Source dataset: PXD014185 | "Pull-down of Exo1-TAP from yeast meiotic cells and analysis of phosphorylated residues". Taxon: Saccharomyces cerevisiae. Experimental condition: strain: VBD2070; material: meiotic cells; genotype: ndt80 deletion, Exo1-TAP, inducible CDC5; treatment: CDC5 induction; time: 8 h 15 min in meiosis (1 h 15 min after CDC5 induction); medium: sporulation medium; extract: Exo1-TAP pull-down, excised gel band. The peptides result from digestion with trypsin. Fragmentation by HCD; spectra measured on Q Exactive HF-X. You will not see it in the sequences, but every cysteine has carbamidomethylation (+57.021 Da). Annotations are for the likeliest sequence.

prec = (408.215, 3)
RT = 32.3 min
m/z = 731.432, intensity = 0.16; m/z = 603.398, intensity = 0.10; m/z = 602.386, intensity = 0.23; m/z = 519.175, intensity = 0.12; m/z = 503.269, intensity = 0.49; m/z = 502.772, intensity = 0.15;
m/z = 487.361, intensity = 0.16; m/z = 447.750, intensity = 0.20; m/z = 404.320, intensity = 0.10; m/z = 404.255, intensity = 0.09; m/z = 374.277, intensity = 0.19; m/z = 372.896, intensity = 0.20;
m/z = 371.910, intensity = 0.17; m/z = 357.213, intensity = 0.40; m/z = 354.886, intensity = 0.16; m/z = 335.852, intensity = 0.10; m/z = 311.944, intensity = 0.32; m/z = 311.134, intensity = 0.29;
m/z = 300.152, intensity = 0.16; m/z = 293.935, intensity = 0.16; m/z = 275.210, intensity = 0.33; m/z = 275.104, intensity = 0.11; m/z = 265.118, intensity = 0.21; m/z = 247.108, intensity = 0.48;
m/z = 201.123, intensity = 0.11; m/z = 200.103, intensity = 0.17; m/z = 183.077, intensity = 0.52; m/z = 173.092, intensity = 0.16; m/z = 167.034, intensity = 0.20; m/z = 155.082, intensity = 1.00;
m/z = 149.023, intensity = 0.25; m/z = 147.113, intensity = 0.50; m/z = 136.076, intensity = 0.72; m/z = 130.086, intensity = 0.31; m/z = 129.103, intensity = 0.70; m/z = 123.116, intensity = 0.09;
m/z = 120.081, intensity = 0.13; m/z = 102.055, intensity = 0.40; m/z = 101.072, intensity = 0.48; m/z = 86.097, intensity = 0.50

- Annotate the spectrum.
  136.076: imm Y, 129.103: y1-H2O, 183.077: b2-H2O, 86.097: imm L/I, 147.113: y1, 503.269: y8-NH3²⁺, 101.072: imm Q, 357.213: y6-H2O²⁺, 102.055: a1, 275.210: y2, 130.086: y1-NH3, 311.134: b3-H2O, 602.386: y5, 447.750: y7²⁺, 374.277: y3, 200.103: AQ internal, 173.092: a2, 731.432: y6, 487.361: y4, 502.772: y8-H2O²⁺

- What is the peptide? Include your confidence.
  EAQYEDLVKK 99%

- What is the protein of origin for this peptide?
  Synaptonemal complex protein ZIP1 (ZIP1, P31111), residues 528 to 537.